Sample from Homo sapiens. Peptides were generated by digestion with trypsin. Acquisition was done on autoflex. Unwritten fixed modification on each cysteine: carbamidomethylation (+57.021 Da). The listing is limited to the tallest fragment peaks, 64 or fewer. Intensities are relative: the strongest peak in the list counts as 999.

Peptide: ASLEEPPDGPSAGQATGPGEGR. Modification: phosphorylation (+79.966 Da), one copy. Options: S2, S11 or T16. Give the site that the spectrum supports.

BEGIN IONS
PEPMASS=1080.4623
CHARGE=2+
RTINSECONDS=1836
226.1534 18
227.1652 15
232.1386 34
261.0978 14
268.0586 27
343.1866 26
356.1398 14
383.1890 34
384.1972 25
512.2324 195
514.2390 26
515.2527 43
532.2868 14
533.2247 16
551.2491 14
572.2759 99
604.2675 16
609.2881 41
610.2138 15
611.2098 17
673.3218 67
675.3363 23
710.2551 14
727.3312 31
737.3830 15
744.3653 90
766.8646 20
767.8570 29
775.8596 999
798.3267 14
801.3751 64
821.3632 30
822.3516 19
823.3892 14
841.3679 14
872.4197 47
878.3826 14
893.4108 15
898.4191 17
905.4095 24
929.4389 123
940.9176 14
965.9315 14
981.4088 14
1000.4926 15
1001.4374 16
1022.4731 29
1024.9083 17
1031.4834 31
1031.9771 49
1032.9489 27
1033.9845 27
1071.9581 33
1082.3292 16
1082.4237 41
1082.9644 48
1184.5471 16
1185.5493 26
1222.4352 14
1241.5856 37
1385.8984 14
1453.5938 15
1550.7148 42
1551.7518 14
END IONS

What is seen for y17^2+ at 775.8596, y14 at 1241.5856 and y17 at 1550.7148 fits S2 and does not fit S11. Compatible with y8 at 744.3653, y17^2+ at 775.8596 and y10 at 929.4389: S2. Not compatible: T16. Site = S2; peptide = AS[Phospho]LEEPPDGPSAGQATGPGEGR.

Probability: 99%
Annotated peaks: 232.1386 y2; 383.1890 b4-H3PO4; 512.2324 b5-H3PO4; 515.2527 y5; 572.2759 y6; 609.2881 b6-H3PO4; 610.2138 b5; 673.3218 y7; 727.3312 y16^2+; 744.3653 y8; 766.8646 y17-H2O^2+; 775.8596 y17^2+; 821.3632 b8-H3PO4; 872.4197 y9; 878.3826 b9-H3PO4; 929.4389 y10; 1000.4926 y11; 1031.4834 parent-H3PO4^2+; 1031.9771 parent-H3PO4^2+ isotope; 1071.9581 parent-NH3^2+; 1184.5471 y13; 1241.5856 y14; 1550.7148 y17